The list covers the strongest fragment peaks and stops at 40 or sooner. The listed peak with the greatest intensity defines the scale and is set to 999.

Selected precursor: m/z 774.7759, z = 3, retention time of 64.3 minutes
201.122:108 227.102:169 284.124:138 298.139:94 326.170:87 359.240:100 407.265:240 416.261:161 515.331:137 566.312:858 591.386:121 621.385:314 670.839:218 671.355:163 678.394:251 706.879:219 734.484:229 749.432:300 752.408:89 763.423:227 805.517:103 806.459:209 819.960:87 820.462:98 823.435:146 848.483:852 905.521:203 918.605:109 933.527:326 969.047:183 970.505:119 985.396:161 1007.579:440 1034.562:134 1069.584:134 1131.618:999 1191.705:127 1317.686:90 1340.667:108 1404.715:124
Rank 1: no confident match

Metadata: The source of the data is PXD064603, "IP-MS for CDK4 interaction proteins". The sample comes from Homo sapiens. Flag immunoprecipitation-mass spectrometry was used to find proteins that interact with CDK4, seeking deubiquitinases that control CDK4 stability. HEK-293T cells were transfected with Flag-tagged CDK4 or an empty Flag vector and the anti-Flag pull-downs were compared. Conditions of this sample: strain: HEK-293T; material: cells; genotype: Flag-CDK4 overexpression; treatment: anti-Flag immunoprecipitation; time: 48 h after transfection; extract: Flag M2-agarose pull-down, SDS-PAGE. Peptides were generated by digestion with trypsin. MS instrument: Orbitrap Fusion Lumos | fragmentation: HCD.